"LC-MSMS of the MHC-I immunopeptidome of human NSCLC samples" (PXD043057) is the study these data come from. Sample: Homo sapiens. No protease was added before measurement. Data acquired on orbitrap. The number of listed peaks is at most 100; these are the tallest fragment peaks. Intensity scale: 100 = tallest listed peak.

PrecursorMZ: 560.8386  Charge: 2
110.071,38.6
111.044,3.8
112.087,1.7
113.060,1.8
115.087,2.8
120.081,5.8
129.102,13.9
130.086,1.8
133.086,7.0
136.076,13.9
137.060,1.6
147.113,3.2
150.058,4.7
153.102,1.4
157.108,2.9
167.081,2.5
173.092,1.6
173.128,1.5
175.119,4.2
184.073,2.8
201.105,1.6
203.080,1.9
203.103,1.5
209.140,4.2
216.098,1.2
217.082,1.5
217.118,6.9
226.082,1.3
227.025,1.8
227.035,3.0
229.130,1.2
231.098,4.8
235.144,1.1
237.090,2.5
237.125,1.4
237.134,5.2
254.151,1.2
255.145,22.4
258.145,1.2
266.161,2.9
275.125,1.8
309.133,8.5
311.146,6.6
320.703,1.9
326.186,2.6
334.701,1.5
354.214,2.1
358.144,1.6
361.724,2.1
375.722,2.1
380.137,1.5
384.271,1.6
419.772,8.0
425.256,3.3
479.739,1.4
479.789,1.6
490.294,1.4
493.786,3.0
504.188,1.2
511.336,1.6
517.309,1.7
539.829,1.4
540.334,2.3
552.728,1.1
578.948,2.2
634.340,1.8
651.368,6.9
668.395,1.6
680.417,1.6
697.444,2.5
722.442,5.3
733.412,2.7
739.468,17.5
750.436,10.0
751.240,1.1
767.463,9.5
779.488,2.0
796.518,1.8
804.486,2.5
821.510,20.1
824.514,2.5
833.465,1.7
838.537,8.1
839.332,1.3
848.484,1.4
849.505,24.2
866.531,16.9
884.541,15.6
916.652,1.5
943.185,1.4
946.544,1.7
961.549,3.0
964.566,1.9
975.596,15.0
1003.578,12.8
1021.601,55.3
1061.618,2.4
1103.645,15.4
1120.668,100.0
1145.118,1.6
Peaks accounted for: {"y2": 255.145, "y3": 354.214, "y8": 964.566, "b4": 540.334, "b5": 668.395, "b5²⁺": 334.701, "b6": 767.463, "b7": 866.531, "y2-H2O": 237.134, "b5-NH3": 651.368, "b5-NH3²⁺": 326.186, "b6-NH3": 750.436, "b6-NH3²⁺": 375.722, "b7-NH3": 849.505, "b7-NH3²⁺": 425.256, "b8-NH3²⁺": 493.786, "a6": 739.468, "a7": 838.537, "precursor": 1120.668, "immonium H": 110.071, "immonium R-NH3": 112.087}
Proposed peptide: RLRNQVVHV (confidence 0.99)
Modifications: none
Chemical formula: C48H85N19O12
Error: +0.1 ppm
Organism: Homo sapiens
Measured neutral mass: 1119.663 Da